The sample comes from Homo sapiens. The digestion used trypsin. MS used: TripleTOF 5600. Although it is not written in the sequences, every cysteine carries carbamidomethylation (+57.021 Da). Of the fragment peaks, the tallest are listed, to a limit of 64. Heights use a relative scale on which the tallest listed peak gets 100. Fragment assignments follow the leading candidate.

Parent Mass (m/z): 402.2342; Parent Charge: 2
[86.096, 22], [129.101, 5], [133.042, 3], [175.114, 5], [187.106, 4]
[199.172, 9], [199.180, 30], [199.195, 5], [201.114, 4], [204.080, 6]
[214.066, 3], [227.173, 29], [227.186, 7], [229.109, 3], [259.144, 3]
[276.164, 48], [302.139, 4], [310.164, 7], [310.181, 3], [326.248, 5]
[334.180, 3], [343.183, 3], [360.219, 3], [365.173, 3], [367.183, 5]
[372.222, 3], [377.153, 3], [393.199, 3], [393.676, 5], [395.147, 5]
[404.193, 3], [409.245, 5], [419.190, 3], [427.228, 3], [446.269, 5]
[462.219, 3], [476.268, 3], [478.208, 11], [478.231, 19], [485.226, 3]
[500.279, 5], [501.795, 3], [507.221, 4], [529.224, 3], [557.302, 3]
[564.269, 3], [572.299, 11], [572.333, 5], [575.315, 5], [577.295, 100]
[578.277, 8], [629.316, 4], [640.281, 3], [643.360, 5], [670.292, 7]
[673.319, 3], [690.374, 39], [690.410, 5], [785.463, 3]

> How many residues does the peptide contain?
The peptide has 7 residues.

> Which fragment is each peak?
86.096,immonium L/I
187.106,int. VS
199.180,a2
227.173,b2
259.144,y2-NH3
276.164,y2
326.248,b3
478.231,y4
577.295,y5
690.374,y6

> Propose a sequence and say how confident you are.
ILVSDTR
Estimated confidence: very likely, 85%

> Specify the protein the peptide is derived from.
E3 ubiquitin-protein ligase TRIM71 (TRIM71, Q2Q1W2), residues 714 to 720.

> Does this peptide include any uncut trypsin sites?
None present.